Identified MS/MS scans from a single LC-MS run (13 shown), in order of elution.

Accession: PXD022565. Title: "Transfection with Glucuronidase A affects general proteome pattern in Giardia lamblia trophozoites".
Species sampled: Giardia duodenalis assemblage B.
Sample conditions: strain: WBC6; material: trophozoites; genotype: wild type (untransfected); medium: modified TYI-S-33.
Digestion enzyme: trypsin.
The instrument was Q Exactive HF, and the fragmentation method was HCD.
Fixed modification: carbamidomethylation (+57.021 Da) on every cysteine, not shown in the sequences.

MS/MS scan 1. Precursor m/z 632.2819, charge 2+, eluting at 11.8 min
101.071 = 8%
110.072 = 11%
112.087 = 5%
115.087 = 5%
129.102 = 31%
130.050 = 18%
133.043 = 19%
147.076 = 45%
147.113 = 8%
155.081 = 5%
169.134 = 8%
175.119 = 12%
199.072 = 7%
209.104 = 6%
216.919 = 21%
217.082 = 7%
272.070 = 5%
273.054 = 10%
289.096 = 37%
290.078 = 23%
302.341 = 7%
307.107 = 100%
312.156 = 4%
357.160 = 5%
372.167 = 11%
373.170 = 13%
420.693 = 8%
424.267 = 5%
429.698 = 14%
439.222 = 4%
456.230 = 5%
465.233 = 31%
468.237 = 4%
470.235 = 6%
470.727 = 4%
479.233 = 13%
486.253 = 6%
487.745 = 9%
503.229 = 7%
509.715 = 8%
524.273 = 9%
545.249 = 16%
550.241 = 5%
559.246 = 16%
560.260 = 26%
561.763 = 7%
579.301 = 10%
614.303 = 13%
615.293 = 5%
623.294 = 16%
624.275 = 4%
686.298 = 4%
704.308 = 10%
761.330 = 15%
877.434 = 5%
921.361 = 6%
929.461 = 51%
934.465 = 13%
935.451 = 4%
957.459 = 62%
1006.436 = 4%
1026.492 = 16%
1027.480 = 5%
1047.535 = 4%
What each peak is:
101.071,Q immonium
112.087,R-NH3 immonium
130.050,y1-NH3
133.043,C(cam) immonium
147.076,y1
155.081,internal GP
289.096,y2-H2O
290.078,y2-NH3
307.107,y2
357.160,internal PVC
372.167,b7-H2O 2+
420.693,b8-H2O 2+
429.698,b8 2+
479.233,b9 2+
503.229,y4
550.241,b10-H2O 2+
559.246,b10 2+
560.260,b4
686.298,b6-H2O
704.308,b6
761.330,b7
929.461,a9
957.459,b9
Match: RKCDGSGPVCQ
Est. probability: 0.98
Elemental formula: C48H82N18O18S2
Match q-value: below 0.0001
Order not shown by the fragments: R1-D4, G5-S6

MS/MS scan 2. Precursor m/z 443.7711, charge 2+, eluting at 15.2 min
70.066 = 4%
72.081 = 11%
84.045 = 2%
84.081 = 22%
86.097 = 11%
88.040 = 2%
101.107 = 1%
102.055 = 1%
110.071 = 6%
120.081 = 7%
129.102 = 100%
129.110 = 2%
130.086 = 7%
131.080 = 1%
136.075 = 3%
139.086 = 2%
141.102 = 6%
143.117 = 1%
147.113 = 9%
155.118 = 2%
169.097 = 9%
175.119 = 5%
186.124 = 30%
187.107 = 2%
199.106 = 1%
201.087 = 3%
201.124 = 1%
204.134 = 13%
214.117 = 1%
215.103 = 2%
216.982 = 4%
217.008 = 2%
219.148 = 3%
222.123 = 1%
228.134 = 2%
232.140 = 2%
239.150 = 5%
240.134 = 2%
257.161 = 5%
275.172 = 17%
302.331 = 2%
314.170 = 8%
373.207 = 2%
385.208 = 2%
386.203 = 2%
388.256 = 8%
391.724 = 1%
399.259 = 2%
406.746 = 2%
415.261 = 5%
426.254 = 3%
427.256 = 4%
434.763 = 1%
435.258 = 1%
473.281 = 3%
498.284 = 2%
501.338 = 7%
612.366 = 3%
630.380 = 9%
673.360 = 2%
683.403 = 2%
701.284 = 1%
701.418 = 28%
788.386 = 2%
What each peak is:
84.045,E-H2O immonium
84.081,K-NH3 immonium
86.097,L/I immonium
101.107,K immonium
102.055,E immonium
129.102,y1-H2O
130.086,y1-NH3
147.113,y1
169.097,b2-NH3
186.124,b2
187.107,y2-NH3
201.087,internal AE
204.134,y2
239.150,b3-H2O
240.134,b3-NH3
257.161,b3
275.172,y3
314.170,internal AEL
386.203,b4
388.256,y4
406.746,y8-NH3 2+
415.261,y8 2+
427.256,internal AELL
434.763,precursor-H2O 2+
435.258,precursor-NH3 2+
501.338,y5
612.366,b6
630.380,y6
683.403,b7
701.418,y7
Match: GKAELLAGK
Est. probability: 0.99
Elemental formula: C39H71N11O12
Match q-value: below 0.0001
Taxon: Giardia duodenalis
Order not shown by the fragments: none

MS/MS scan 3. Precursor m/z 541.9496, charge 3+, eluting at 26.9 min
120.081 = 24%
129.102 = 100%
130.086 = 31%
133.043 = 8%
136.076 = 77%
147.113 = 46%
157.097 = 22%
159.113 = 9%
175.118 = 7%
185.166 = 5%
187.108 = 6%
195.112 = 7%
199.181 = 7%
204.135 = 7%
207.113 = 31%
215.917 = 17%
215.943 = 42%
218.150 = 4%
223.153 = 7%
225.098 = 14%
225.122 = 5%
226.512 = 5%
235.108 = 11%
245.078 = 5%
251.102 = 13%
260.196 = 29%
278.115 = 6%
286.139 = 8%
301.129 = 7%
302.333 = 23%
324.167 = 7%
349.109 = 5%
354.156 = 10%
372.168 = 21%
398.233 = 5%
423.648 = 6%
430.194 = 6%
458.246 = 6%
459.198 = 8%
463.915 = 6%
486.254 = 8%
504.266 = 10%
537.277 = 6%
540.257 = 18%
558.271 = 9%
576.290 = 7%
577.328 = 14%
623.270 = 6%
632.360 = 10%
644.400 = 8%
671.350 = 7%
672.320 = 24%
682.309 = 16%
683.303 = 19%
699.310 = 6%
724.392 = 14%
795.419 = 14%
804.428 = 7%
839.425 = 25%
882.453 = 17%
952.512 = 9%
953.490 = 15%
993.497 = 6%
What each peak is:
129.102,y1-H2O
130.086,y1-NH3
136.076,Y immonium
147.113,y1
207.113,a2
235.108,b2
260.196,y2
324.167,internal HSV
354.156,b3-H2O
372.168,b3
459.198,b4
463.915,y12 3+
486.254,y4-H2O
504.266,y4
540.257,b5-H2O
558.271,b5
632.360,y5
671.350,b6
795.419,y6
882.453,y7
953.490,y8
Match: AYHSVIASYKDEIK
Est. probability: 0.99
Elemental formula: C74H114N18O23
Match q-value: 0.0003
Taxon: Giardia duodenalis
Order not shown by the fragments: A1-Y2, D11-E12

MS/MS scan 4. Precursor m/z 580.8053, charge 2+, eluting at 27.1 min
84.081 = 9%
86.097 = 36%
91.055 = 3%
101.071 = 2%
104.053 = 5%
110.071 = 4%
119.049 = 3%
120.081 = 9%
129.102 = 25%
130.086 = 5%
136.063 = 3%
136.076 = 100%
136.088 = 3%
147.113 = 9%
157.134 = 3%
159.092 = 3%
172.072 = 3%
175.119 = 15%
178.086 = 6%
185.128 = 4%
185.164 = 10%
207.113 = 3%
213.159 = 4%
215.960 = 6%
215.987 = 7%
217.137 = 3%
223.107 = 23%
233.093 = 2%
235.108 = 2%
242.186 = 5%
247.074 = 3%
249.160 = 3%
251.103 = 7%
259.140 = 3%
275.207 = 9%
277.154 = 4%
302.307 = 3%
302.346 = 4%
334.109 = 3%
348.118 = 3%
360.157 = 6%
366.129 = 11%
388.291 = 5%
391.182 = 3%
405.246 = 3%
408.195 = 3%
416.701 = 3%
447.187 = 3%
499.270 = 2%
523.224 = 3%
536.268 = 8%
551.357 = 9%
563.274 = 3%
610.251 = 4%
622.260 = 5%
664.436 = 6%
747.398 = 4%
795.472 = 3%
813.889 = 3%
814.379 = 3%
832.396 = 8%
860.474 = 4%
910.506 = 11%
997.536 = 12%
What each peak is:
84.081,K-NH3 immonium
86.097,L/I immonium
104.053,M immonium
129.102,y1-H2O
130.086,y1-NH3
136.076,Y immonium
147.113,y1
223.107,a2
233.093,b2-H2O
242.186,internal LK
247.074,internal DM
249.160,internal IY-CO
251.103,b2
275.207,y2
277.154,internal IY
348.118,b3-H2O
360.157,internal DMI
366.129,b3
388.291,y3
405.246,internal YLK
408.195,internal MIY
447.187,internal SDMI
499.270,y8 2+
523.224,internal DMIY
551.357,y4
610.251,b5
664.436,y5
795.472,y6
910.506,y7
997.536,y8
Match: YSDMIYLKK
Est. probability: 0.99
Elemental formula: C54H85N11O15S
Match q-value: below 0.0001
Taxon: Giardia duodenalis
Order not shown by the fragments: none

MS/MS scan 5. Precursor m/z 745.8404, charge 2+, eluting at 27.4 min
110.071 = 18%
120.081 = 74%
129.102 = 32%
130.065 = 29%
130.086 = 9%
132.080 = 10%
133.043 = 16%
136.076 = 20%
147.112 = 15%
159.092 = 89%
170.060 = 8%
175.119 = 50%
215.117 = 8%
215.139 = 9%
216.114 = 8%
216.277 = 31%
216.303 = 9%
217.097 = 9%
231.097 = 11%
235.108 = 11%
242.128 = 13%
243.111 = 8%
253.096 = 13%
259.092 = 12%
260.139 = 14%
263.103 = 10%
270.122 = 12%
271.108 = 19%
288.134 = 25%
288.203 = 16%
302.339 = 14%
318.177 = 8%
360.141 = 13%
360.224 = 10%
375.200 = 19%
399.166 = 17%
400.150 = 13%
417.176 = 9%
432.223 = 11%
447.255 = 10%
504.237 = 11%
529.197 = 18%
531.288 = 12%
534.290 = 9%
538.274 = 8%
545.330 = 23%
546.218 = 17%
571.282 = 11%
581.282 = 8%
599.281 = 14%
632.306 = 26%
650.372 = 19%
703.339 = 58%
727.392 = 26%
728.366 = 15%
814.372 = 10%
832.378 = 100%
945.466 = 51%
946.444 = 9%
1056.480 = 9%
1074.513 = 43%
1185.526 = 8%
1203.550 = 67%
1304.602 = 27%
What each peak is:
159.092,W immonium
175.119,y1
231.097,internal TE
259.092,internal EE
260.139,a2
270.122,b2-H2O
288.134,b2
360.141,internal TEE
375.200,y3
399.166,b3-H2O
417.176,b3
504.237,y4
546.218,b4
632.306,y5
703.339,y6
814.372,y7-H2O
832.378,y7
945.466,y8
1056.480,y9-H2O
1074.513,y9
1185.526,y10-H2O
1203.550,y10
1304.602,y11
Match: WTEEIEAQEAER
Est. probability: 0.99
Elemental formula: C63H95N17O25
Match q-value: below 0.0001
Order not shown by the fragments: A10-E11

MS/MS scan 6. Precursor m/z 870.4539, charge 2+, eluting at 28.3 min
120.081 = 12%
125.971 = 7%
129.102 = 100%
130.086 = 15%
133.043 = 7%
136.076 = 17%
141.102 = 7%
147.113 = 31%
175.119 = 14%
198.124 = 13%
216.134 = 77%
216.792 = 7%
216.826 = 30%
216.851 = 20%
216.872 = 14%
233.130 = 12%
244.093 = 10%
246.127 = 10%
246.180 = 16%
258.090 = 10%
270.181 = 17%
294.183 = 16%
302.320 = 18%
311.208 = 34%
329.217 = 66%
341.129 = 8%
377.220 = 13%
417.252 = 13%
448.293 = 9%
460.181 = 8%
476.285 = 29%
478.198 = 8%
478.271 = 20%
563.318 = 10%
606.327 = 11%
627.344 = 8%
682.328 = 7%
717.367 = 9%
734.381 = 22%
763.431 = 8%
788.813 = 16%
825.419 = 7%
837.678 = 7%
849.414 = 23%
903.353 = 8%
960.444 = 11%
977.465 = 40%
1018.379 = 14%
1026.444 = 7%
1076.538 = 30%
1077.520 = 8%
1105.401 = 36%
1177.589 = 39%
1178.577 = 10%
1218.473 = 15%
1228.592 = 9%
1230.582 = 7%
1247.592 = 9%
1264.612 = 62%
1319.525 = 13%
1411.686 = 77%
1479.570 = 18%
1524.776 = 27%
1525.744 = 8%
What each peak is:
120.081,F immonium
129.102,y1-H2O
130.086,y1-NH3
147.113,y1
198.124,b2-H2O
216.134,b2
244.093,internal QD
246.180,y2
311.208,b3-H2O
329.217,b3
377.220,y3
448.293,a4
476.285,b4
478.271,y4
563.318,b5
606.327,y5
717.367,y6-NH3
734.381,y6
763.431,b7
849.414,y7
960.444,y8-NH3
977.465,y8
1076.538,y9
1177.589,y10
1247.592,y11-NH3
1264.612,y11
1411.686,y12
1524.776,y13
Match: SKIFSTVQDQQTMVK
Est. probability: 0.99
Elemental formula: C75H126N20O25S
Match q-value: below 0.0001
Taxon: Giardia duodenalis
Order not shown by the fragments: S1-K2

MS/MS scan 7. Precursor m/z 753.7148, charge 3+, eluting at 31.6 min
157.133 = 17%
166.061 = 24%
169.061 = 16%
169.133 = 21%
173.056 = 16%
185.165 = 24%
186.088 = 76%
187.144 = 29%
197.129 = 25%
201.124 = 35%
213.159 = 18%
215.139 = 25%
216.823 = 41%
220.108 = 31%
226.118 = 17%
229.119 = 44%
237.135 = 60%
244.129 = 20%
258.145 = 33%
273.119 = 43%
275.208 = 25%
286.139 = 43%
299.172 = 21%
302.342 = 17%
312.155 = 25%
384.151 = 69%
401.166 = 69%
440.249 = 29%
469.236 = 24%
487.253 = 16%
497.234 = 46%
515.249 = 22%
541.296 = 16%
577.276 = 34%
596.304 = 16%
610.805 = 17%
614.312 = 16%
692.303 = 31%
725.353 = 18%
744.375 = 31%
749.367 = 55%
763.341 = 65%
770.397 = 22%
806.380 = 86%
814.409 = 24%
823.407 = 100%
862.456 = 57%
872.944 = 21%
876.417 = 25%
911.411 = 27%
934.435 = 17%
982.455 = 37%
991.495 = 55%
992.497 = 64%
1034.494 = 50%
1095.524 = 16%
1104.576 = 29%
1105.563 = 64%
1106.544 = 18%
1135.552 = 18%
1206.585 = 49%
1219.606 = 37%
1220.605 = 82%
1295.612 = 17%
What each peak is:
273.119,internal SGQ
299.172,internal GQL
312.155,internal PVD
384.151,b4-H2O
440.249,internal PVDK
487.253,a5
497.234,b5-H2O
515.249,b5
541.296,internal PVDKT
577.276,y5
596.304,b6-H2O
614.312,b6
692.303,y6
725.353,y14 2+
763.341,y7
814.409,y16-H2O 2+
823.407,y16 2+
872.944,y17 2+
876.417,y8
1034.494,y10
1206.585,y12
Match: ESGQLVPVDKTAGTIADGCNVK
Est. probability: 0.90
Elemental formula: C94H159N27O35S
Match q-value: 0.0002
Taxon: Giardia duodenalis
Order not shown by the fragments: E1-L5, P7-V8, D9-K10, T11-A12, G13-T14, G18-K22

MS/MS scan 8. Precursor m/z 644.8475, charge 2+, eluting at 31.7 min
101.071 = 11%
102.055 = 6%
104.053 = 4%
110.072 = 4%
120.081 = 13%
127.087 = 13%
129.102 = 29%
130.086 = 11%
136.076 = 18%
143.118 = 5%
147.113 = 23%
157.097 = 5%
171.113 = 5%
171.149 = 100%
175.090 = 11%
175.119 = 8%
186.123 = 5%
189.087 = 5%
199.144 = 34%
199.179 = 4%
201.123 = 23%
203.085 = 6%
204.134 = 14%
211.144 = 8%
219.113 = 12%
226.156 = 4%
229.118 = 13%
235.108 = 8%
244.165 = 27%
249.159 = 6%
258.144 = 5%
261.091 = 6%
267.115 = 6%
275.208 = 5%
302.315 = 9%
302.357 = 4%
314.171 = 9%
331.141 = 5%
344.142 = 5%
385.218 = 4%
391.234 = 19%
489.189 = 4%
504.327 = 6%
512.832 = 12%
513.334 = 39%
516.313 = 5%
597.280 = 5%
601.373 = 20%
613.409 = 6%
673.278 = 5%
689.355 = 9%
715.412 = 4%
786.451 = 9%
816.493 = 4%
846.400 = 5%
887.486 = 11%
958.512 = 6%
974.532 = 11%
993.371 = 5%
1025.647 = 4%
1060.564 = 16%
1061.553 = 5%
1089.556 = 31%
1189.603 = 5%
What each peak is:
120.081,F immonium
129.102,y1-H2O
130.086,y1-NH3
147.113,y1
171.149,a2
189.087,internal ST
199.144,b2
211.144,internal PI
226.156,y2-H2O
244.165,y2
314.171,b3
385.218,y7-NH3 2+
391.234,y3
601.373,y5
715.412,y6
786.451,y7
974.532,y9
1089.556,y10
Match: VVDSTANPIFPK at M+1
Est. probability: 0.90
Elemental formula: C59H94N14O18
Order not shown by the fragments: S4-T5, P8-I9

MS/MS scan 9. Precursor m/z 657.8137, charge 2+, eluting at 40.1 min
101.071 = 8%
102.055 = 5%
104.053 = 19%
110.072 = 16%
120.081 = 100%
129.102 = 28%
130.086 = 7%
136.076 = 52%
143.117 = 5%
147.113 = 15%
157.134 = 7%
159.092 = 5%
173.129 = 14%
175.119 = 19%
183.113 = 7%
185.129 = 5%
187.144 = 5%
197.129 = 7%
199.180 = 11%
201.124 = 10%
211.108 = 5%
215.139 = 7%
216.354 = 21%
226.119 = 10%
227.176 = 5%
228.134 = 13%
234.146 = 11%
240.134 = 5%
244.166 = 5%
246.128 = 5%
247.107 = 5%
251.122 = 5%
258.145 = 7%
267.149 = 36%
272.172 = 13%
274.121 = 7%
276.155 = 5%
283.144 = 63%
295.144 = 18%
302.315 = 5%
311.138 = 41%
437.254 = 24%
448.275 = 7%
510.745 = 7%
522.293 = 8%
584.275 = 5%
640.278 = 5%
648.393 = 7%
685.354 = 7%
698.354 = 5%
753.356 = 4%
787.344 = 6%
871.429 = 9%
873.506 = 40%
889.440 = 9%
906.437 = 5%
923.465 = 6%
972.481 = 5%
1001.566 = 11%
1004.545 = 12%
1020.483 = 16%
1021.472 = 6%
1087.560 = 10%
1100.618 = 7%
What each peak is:
102.055,E immonium
104.053,M immonium
110.072,H immonium
120.081,F immonium
129.102,y1-H2O
130.086,y1-NH3
147.113,y1
234.146,y2
267.149,a2
295.144,b2
510.745,y8 2+
584.275,y9 2+
871.429,y7-H2O
889.440,y7
1020.483,y8
Match: FFMEEHLFSK
Est. probability: 0.99
Elemental formula: C63H87N13O16S
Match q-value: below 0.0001
Taxon: Giardia duodenalis
Order not shown by the fragments: E4-F8
Probable second peptide in the scan: YFMPQSITLSK (2+), giving b2 311.138, y4 448.275, y6 648.393, y8 873.506, y9 1004.545

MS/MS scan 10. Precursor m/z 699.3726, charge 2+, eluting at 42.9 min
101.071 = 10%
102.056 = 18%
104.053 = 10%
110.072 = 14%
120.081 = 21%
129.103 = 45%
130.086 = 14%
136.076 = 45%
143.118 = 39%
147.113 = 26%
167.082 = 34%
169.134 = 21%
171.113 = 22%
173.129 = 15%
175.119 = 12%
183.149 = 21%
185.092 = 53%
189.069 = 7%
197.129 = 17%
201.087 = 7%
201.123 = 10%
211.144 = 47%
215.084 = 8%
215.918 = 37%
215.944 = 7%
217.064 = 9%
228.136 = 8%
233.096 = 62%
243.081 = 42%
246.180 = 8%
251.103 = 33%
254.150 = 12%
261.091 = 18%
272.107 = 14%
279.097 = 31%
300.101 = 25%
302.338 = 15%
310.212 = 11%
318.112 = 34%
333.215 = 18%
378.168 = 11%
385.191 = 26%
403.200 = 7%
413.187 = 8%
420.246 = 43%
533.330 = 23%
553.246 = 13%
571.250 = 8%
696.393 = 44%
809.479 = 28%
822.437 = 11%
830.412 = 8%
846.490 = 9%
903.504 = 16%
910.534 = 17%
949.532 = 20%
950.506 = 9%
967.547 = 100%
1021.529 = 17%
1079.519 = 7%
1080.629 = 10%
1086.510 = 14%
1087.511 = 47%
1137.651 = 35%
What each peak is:
102.056,a1
104.053,M immonium
129.103,y1-H2O
130.086,y1-NH3
136.076,Y immonium
143.118,internal GL-CO
147.113,y1
171.113,internal GL
173.129,internal IS-CO
189.069,internal MG
201.123,internal IS
228.136,internal GLG
233.096,a2
243.081,b2-H2O
246.180,y2
261.091,b2
300.101,b3-H2O
318.112,b3
333.215,y3
413.187,b4-H2O
420.246,y4
533.330,y5
571.250,b6-H2O
696.393,y6
809.479,y7
949.532,y9-H2O
967.547,y9
1080.629,y10
1137.651,y11
Match: EMGLGTLYISSVK
Est. probability: 0.99
Elemental formula: C62H104N14O20S
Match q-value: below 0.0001
Order not shown by the fragments: E1-M2, G5-T6

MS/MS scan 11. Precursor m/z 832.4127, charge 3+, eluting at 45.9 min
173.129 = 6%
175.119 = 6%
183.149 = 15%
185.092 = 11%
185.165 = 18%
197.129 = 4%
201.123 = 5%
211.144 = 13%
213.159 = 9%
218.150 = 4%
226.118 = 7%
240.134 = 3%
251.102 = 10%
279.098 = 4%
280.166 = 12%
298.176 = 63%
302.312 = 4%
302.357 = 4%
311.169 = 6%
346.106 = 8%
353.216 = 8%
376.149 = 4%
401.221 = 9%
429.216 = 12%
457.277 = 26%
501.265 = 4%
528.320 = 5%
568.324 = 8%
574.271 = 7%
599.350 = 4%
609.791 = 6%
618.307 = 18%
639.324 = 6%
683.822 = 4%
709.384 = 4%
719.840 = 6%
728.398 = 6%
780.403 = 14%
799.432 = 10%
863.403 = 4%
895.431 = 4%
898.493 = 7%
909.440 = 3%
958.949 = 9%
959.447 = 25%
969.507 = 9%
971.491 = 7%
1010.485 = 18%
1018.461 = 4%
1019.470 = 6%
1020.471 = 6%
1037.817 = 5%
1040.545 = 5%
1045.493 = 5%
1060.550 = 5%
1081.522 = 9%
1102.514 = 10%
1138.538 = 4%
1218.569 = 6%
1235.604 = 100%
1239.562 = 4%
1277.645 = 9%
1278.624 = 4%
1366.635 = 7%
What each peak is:
201.123,y2-NH3
218.150,y2
311.169,y6-NH3 2+
346.106,b3
574.271,b10 2+
609.791,b11 2+
639.324,y13 2+
709.384,y7
863.403,b8
1010.485,b9
1081.522,y11
1218.569,b11
1277.645,y13
Match: (+42.01)-MDGAPHLVFHAPVGEADATTAFAK
Est. probability: 0.90
Elemental formula: C112H167N29O34S
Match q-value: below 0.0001
Order not shown by the fragments: M1-G3, A4-V8, P12-V13, G14-D17, A18-F22, A23-K24
Probable second peptide in the scan: MASMPAVGAAPAAASTAAAVAEAAPAAAK (3+), giving y5 457.277, y7 599.350, y8 728.398, y9 799.432

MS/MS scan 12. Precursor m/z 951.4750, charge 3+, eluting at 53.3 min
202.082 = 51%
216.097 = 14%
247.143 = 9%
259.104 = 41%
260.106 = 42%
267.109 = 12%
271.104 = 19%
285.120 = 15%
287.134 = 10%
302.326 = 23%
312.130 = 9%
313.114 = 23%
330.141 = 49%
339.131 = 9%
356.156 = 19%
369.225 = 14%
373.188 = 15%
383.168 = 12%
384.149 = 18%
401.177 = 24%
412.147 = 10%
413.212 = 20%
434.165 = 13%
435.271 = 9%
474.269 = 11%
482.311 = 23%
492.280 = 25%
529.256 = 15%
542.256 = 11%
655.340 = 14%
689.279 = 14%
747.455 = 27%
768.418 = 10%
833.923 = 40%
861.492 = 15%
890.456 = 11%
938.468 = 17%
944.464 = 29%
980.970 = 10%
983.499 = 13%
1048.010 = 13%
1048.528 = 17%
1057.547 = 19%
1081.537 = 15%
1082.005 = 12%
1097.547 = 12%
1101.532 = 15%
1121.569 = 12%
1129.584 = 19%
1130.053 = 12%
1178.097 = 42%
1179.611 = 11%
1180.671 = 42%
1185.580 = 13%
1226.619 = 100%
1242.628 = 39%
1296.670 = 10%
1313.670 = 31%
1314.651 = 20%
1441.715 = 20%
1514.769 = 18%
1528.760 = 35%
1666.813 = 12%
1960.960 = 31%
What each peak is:
202.082,b2
216.097,internal SGA
259.104,b3
287.134,internal SGAA
312.130,b4-H2O
313.114,b4-NH3
330.141,b4
383.168,b5-H2O
384.149,b5-NH3
401.177,b5
492.280,internal PPPSL
747.455,y6
861.492,y7
980.970,y17 2+
1129.584,y20 2+
1178.097,y21 2+
1179.611,y10
1226.619,y22 2+
1514.769,y13
1960.960,y17
Match: NSGAAPPPSLPSFDSFTGNFNPSIFKR
Est. probability: 0.90
Elemental formula: C130H190N34O39
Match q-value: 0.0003
Order not shown by the fragments: N1-S2, P8-L10, P11-D14, S15-T17, G18-F20, P22-R27

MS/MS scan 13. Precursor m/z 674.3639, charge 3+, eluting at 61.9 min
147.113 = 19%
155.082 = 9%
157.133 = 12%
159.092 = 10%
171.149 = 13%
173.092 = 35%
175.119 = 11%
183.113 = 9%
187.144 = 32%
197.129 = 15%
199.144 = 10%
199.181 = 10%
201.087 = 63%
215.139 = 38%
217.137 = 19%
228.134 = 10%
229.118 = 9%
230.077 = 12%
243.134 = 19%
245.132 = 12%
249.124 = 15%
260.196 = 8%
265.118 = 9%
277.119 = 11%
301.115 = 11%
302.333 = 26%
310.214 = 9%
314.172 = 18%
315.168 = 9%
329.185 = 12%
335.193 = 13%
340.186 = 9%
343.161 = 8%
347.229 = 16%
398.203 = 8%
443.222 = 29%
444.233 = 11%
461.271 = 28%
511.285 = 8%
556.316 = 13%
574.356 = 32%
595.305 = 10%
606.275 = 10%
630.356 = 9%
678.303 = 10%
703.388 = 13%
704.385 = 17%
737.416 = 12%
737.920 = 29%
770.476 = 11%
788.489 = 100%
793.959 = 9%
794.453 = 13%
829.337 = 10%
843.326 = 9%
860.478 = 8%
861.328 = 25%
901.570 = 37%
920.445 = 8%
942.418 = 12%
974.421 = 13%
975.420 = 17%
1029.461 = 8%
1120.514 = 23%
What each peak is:
147.113,y1
173.092,a2
201.087,b2
260.196,y2
301.115,internal DNA
314.172,b3
315.168,internal INS
343.161,internal LDN
347.229,y3
461.271,y4
574.356,y5
606.275,b5
770.476,y7-H2O
788.489,y7
901.570,y8
1120.514,b10
Match: AELEYTLDNALLTINSLK
Est. probability: 0.99
Elemental formula: C90H149N21O31
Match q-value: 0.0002
Order not shown by the fragments: A1-E2, E4-Y5, T6-A10, L12-T13